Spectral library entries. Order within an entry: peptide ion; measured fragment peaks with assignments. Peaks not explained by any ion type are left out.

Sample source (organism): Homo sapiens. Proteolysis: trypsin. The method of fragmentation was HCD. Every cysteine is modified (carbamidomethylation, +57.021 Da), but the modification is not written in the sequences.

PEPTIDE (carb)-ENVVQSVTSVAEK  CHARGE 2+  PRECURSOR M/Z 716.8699
101.071, 718 = immonium Q
102.055, 1299 = immonium E
129.102, 1598 = y1-H2O
130.087, 812 = y1-NH3
145.061, 1222 = a1
147.113, 1699 = y1
171.113, 889 = VA internal
173.056, 5327 = b1
186.124, 1975 = NV-CO internal
201.124, 498 = VT internal
214.119, 1085 = NV internal
216.098, 499 = QS internal
228.134, 776 = VQ internal
258.145, 512 = y2-H2O
276.156, 564 = y2
287.099, 10000 = b2
347.193, 2063 = y3
358.172, 4458 = a3
386.167, 8931 = b3
446.262, 875 = y4
485.235, 1843 = b4
533.294, 1520 = y5
634.341, 2607 = y6
733.409, 1418 = y7
781.387, 515 = b7-H2O
820.441, 4392 = y8
930.485, 914 = y9-H2O
931.475, 2371 = y9-NH3
948.499, 4944 = y9
1047.568, 6675 = y10
1146.630, 571 = y11
Match probability: 99%

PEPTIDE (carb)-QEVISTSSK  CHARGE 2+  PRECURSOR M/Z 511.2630
101.071, 1890 = immonium Q
102.055, 665 = immonium E
129.102, 2018 = y1-H2O
130.087, 873 = y1-NH3
144.077, 3203 = a1
147.113, 1606 = y1
172.072, 6055 = b1
201.124, 833 = IS internal
216.134, 452 = y2-H2O
229.118, 486 = EV internal
234.145, 1691 = y2
284.088, 3108 = b2-NH3
301.114, 2991 = b2
321.177, 2079 = y3
383.156, 1682 = b3-NH3
400.183, 657 = b3
422.225, 1838 = y4
491.247, 585 = y5-H2O
509.257, 7290 = y5
604.332, 671 = y6-H2O
622.341, 10000 = y6
721.409, 3223 = y7
832.441, 683 = y8-H2O
850.451, 4229 = y8
Match probability: 99%

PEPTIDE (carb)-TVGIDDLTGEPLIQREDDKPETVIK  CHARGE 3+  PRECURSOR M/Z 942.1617
129.102, 998 = y1-H2O
143.118, 1670 = GI-CO internal
145.061, 1064 = b1
147.113, 867 = y1
171.113, 1121 = GI internal
173.129, 2330 = TV-CO internal
201.123, 1606 = TV internal
226.119, 3408 = b2-H2O
244.129, 1866 = b2
301.151, 10000 = b3
385.210, 783 = VGID internal
401.165, 1124 = GIDD internal
414.234, 1552 = b4
460.314, 711 = y4
644.287, 691 = b6
686.411, 1553 = y6
814.504, 2447 = y7
890.993, 3356 = y15++
929.532, 680 = y8
984.027, 4000 = y17++
1034.552, 4880 = y18++
1091.093, 1935 = y19++
1148.607, 1960 = y20++
1197.616, 1093 = y21-NH3++
1206.124, 5375 = y21++
1291.180, 2118 = y23++
Match probability: 99%